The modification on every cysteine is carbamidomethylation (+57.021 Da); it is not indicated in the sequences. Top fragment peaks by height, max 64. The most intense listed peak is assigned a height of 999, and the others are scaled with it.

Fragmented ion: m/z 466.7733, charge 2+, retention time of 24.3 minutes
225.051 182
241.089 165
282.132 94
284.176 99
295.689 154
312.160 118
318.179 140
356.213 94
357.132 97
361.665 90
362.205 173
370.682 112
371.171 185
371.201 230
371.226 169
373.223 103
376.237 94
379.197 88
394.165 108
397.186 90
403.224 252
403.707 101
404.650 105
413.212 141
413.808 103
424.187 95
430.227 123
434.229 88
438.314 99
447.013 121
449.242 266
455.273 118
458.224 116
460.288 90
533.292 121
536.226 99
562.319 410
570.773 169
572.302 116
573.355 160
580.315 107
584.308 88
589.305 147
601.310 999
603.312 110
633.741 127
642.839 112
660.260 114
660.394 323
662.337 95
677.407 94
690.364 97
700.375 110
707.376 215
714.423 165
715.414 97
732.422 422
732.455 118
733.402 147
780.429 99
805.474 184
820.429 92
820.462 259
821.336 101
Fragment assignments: 362.205 (y3), 449.242 (y4), 562.319 (y5), 732.422 (y7), 371.226 (b4), 714.423 (y7-H2O)
Leading candidate: SLGIISTNK (near certain, 99%)
Mass error: -1.9 ppm
Matched intensity: 16%
Backbone bonds with an ion: 4 of 8
From protein: Dihydrodipicolinate synthase family protein (BruAb2_0795, Q577J6)
Residues: 270-278
Organism: Brucella abortus
Residues whose order the peaks leave open: S1-L2, G3-I4, T7-K9

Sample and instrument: The sample was obtained from Brucella abortus. Sample details: material: cell lysate; extract: Strep-tag affinity pull-down of MpcA (MagStrep XT beads). Digestion: trypsin. MS used: timsTOF Pro.